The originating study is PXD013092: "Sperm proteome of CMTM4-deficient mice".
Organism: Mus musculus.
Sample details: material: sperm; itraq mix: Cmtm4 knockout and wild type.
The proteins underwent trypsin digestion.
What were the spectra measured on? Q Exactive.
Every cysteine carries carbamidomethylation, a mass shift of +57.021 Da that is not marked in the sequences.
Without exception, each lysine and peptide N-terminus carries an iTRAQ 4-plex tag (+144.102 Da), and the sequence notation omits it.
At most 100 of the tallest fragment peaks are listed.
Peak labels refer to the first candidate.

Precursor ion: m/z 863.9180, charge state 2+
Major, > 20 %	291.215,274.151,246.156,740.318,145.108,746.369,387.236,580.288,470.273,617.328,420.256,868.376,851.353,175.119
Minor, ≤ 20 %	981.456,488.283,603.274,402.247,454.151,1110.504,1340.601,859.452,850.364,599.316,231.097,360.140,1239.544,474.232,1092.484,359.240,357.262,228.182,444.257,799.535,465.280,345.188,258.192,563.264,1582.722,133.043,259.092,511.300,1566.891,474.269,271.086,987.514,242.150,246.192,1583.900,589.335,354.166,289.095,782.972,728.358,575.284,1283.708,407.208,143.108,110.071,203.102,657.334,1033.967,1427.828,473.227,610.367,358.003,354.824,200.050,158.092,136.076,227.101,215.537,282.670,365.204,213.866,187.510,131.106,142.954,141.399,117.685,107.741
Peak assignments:
291.215: y1 +K
420.256: y2 +E
580.288: y3 +C
740.318: y4 +C
868.376: y5 +Q
981.456: y6 +L
1110.504: y7 +E
1239.544: y8 +E
1340.601: y9 +T
274.151: b1 +E
387.236: b2 +L
488.283: b3 +T
617.328: b4 +E
746.369: b5 +E
859.452: b6 +L
987.514: b7 +Q
402.247: y2-H2O
563.264: y3-NH3
850.364: y5-H2O
851.353: y5-NH3
1092.484: y7-H2O
470.273: b3-H2O
599.316: b4-H2O
728.358: b5-H2O
246.156: a1
359.240: a2
589.335: a4
203.102: internal-TE-CO
231.097: internal-TE
242.150: internal-LQ
259.092: internal-EE
289.095: internal-QC
360.140: internal-TEE
473.227: internal-LTEE
133.043: imm C(cam)
145.108: cleaved tag
Putative peptide: ELTEELQCCEK
Confidence: confident
Lower-ranked matches: nothing close
PTMs: only the fixed ones; Elemental formula: C65[13C]6H119N17[15N]2O26S2; Theoretical neutral mass: 1725.8157 Da; Share of listed intensity explained: 75%; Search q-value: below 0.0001; Species: Mus musculus; Observed mass: 1725.821 Da